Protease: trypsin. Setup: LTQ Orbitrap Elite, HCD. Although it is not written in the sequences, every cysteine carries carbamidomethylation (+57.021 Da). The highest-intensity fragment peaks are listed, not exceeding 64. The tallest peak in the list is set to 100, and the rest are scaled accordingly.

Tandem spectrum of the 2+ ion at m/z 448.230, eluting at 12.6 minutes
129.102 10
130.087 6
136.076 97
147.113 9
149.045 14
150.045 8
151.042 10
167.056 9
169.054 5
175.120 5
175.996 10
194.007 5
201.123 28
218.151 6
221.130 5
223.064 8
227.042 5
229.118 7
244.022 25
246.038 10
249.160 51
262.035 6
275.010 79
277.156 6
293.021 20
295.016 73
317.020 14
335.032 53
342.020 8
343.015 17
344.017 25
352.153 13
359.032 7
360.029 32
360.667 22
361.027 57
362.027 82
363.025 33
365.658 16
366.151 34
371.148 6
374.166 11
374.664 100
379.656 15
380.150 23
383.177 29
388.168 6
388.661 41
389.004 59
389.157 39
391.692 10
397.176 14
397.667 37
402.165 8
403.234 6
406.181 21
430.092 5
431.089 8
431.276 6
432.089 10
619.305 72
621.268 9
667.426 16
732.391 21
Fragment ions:
y(1) 147.113
y(2) 218.151
y(4) 403.234
y(6) 619.305
y(7) 732.391
b(2) 277.156
y(1)-H2O 129.102
y(1)-NH3 130.087
y(2)-NH3 201.123
a(2) 249.160
internal SENA 402.165
Imm-Y 136.076
Best candidate: YLSENAAK (firm, 98%)
Formula: C39H62N10O14 | Calculated mass: 894.4447 Da | Measured neutral mass: 894.445 Da